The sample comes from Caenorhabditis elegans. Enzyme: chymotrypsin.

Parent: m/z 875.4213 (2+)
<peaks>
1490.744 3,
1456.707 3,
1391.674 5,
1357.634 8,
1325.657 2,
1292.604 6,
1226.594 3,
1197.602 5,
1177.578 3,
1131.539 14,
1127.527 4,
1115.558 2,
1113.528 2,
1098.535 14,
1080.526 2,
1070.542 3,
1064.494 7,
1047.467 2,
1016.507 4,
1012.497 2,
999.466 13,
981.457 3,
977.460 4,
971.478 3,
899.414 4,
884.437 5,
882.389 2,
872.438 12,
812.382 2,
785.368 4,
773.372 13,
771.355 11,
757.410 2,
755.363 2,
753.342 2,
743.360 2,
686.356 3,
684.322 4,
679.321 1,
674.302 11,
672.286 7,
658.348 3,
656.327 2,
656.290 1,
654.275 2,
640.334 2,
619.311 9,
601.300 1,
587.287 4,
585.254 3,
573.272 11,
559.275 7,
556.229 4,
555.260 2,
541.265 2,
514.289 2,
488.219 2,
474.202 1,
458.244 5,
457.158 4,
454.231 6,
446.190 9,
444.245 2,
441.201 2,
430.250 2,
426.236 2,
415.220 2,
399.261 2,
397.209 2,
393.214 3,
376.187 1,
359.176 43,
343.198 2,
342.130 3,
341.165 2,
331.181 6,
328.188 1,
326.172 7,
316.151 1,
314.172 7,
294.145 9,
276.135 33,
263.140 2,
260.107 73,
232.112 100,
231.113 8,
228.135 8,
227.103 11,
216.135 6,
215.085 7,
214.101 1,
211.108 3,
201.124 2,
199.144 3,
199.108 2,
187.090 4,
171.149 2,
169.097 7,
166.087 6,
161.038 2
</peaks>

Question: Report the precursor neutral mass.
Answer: (m/z − 1.00728) × 2 = 1748.828 Da.

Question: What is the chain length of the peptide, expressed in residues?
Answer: It contains 15 residues.

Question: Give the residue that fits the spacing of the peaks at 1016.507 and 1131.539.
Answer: The interval measures 115.032 and matches aspartate (D), residue mass 115.027.

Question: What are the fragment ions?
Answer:
166.087 → y_1
171.149 → internal-VV-CO
199.108 → internal-PE-CO
199.144 → internal-VV
201.124 → internal-IS
216.135 → internal-SK
227.103 → internal-PE
228.135 → internal-VQ
232.112 → a_2
260.107 → b_2
276.135 → y_2-H2O
294.145 → y_2
314.172 → internal-VVD
316.151 → internal-DIS
326.172 → internal-PEV
328.188 → internal-VDI
331.181 → a_3
341.165 → b_3-H2O
342.130 → internal-DPE
359.176 → b_3
376.187 → y_3-NH3
393.214 → y_3
415.220 → internal-VDIS
430.250 → a_4
441.201 → internal-DPEV
444.245 → internal-DISK
446.190 → internal-SKDD
454.231 → internal-PEVQ
457.158 → internal-DDPE
458.244 → b_4
555.260 → b_5-H2O
573.272 → b_5
601.300 → y_5-H2O
619.311 → y_5
679.321 → b_12++
686.356 → b_6
977.460 → y_8
1016.507 → b_9
1047.467 → y_9-NH3
1064.494 → y_9
1113.528 → b_10-H2O
1131.539 → b_10
1177.578 → y_10
1292.604 → y_11
1357.634 → b_12
1391.674 → y_12
1456.707 → b_13
1490.744 → y_13

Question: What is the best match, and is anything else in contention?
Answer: C(+57.02)VVVDISKDDPEVQF, high, 99%

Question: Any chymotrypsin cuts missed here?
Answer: None were missed.

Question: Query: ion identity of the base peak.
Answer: The ion observed at m/z 232.112 is a_2. It represents the first 2 residues (CV), charge 1+, minus CO.

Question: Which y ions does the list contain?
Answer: y1, y2, y3, y5, y8, y9, y10, y11, y12 and y13.